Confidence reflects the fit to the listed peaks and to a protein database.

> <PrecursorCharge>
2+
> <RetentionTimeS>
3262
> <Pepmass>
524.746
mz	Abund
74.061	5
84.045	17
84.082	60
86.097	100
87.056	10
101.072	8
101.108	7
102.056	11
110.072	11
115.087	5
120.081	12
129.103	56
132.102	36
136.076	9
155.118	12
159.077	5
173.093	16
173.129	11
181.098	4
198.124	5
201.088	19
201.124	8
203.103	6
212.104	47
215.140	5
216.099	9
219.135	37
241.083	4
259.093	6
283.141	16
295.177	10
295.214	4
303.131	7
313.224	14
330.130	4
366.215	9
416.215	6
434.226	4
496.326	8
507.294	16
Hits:
1. AEEEGVSGASL - very strong
Modifications: none | Elemental formula: C42H69N11O20 | Calculated monoisotopic mass: 1047.4720 Da | Intensity explained: 43% | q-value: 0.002 | Protein: Pericentriolar material 1 protein (PCM1, Q15154) | Location: 628-638 | Taxon: Homo sapiens
Peaks accounted for: 86.097 Imm-L/I, 219.135 y2, 132.102 y1, 201.088 b2, 84.045 Imm-E-H2O, 173.093 a2, 102.056 Imm-E, 216.099 internal-SGA, 201.124 y2-H2O, 303.131 internal-SGAS, 416.215 y5-H2O, 330.130 b3, 434.226 y5

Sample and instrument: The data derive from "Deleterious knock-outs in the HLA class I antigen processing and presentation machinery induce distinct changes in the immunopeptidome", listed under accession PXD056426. Species of origin: Homo sapiens. Recorded for this sample: strain: HAP1; material: cultured cells; extract: HLA class I immunopeptides (W6/32 immunoprecipitation). Data were acquired on peptides that had not been treated with a protease. Spectra were recorded on Q Exactive HF using HCD fragmentation.